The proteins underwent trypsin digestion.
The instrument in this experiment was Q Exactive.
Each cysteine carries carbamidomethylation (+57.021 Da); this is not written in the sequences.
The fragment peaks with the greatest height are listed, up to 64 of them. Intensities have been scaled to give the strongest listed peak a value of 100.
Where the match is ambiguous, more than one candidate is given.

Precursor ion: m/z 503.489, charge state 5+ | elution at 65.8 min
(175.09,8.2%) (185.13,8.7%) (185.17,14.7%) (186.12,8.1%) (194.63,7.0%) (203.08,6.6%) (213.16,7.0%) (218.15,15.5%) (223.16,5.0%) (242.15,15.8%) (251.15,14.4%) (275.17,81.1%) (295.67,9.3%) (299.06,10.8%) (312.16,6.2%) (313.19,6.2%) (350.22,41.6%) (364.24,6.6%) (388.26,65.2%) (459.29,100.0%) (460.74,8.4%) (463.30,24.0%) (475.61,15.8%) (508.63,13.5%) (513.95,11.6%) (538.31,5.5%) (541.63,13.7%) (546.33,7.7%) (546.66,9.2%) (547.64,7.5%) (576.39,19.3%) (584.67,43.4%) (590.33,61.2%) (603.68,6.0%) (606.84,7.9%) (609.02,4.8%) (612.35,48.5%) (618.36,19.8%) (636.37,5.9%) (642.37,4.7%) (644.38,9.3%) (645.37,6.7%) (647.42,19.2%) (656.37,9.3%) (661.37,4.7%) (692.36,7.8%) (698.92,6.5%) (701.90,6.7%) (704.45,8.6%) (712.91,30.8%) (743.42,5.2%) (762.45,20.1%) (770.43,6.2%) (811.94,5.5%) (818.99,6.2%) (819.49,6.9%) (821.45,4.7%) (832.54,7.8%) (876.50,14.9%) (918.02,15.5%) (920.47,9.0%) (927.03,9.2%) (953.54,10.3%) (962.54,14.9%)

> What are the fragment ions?
459.29 (y5), 275.17 (y3), 388.26 (y4), 590.33 (y6), 584.67 (b16+++), 350.22 (b3), 712.91 (b13++), 463.30 (b4), 618.36 (b17+++), 576.39 (b5), 647.42 (b6), 242.15 (internal LAG), 475.61 (b13+++), 918.02 (b17-H2O++), 218.15 (y2), 876.50 (b16++), 962.54 (b18++), 185.17 (a2), 251.15 (internal LH), 508.63 (b14+++), 953.54 (b18-H2O++), 644.38 (b12++), 295.67 (y6++), 546.66 (b15+++ M+1), 927.03 (b17++), 185.13 (internal LA), 704.45 (b7), 175.09 (internal AM-CO), 186.12 (internal GK), 692.36 (internal PMVQHV), 832.54 (b8), 546.33 (b15+++), 213.16 (b2), 194.63 (y4++), 819.49 (b15++ M+1), 364.24 (internal LHL), 203.08 (internal AM), 313.19 (internal ALGA), 818.99 (b15++), 223.16 (internal LH-CO), 661.37 (y7)

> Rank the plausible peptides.
VLHLLAGKPMVQHVIDTAMALGAK
Confidence: confident
Runners-up: none